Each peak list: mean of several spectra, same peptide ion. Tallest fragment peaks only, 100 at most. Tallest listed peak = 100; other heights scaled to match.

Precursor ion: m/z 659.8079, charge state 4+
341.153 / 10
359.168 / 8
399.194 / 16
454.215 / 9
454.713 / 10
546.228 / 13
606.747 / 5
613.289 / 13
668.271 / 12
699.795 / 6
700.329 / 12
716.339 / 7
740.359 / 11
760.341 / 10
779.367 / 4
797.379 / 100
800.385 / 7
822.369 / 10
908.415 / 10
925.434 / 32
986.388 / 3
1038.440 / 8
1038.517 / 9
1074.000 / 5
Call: ATWMADGTHWPGTWIQPSAEHTR, 90%
PTMs: none
Share of listed intensity explained: 77%
Ions assigned:
  341.15 b3-H2O
  359.17 b3
  399.19 y7++
  454.22 y8-H2O++
  454.71 y8-NH3++
  613.29 y5
  700.33 y6
  716.34 y19+++
  740.36 y13++
  779.37 y7-H2O
  797.38 y7
  908.42 y8-NH3
  925.43 y8
  1038.52 y9
  1074.00 y19++

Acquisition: Organism of origin: Zea mays. Peptides were fragmented with CID.